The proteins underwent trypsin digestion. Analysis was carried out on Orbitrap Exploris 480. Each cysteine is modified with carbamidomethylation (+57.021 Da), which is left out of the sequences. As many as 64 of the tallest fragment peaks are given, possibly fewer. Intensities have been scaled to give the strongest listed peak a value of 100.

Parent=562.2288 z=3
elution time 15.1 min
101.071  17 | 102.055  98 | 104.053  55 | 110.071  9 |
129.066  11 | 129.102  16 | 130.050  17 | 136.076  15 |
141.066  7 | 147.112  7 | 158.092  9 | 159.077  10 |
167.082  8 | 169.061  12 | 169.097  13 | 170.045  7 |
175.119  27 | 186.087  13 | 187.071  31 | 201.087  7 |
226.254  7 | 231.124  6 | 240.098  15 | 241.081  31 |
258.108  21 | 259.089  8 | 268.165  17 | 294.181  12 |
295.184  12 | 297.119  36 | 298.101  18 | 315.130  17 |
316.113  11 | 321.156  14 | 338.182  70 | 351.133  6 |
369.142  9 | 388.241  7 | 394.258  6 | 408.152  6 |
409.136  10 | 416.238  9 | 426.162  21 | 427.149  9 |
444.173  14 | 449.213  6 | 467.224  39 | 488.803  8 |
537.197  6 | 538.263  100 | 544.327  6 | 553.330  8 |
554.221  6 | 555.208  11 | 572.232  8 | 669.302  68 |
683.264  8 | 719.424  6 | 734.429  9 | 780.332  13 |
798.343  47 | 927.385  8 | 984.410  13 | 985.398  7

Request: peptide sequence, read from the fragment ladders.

Precursor (3+) at m/z 562.2288: neutral mass 1683.665 Da.

Beginning at water plus a proton (19.018), read the y ions from the C-terminus:
y1 175.119: +156.101 = R
y2 338.182: +163.063 = Y
y3 467.224: +129.042 = E
y4 538.263: +71.039 = A
y5 669.302: +131.039 = M
y6 798.343: +129.041 = E
y7 927.385: +129.042 = E
y8 984.410: +57.025 = G
From the end of the y ladder to the whole peptide (MH+): 700.26 = residues not identified by this step

The b ions, taken from the N-terminus, build up from a proton (1.007):
b ion 187.071: +186.064 = possibly W, or A + D, or E + G (order not shown)
b ion 315.130: +128.059 = Q
b ion 444.173: +129.043 = E
b ion 572.232: +128.059 = Q

From b 572.232, y 984.410 and the neutral mass: 129.04 = E

These singly charged ions give only part of the sequence: (186.064 Da)QEQEGEEMAEYR.

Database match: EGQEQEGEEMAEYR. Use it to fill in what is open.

186.064: EG, 186.064 by calculation
Peptide mass: 1683.668 Da (calculated).

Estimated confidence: 99%
Peak assignments: {"101.071": "Imm-Q", "102.055": "a1", "104.053": "Imm-M", "136.076": "Imm-Y", "158.092": "y1-NH3", "159.077": "a2", "169.061": "b2-H2O", "175.119": "y1", "186.087": "internal GQ", "187.071": "b2", "201.087": "internal AE", "240.098": "internal QE-H2O", "258.108": "internal QE", "297.119": "b3-H2O", "298.101": "b3-NH3", "315.130": "b3", "316.113": "internal EGE", "321.156": "y2-NH3", "338.182": "y2", "426.162": "b4-H2O", "427.149": "b4-NH3", "444.173": "b4", "449.213": "y3-H2O", "467.224": "y3", "538.263": "y4", "554.221": "b5-H2O", "555.208": "b5-NH3", "572.232": "b5", "669.302": "y5", "683.264": "b6-H2O", "780.332": "y6-H2O", "798.343": "y6", "927.385": "y7", "984.410": "y8"}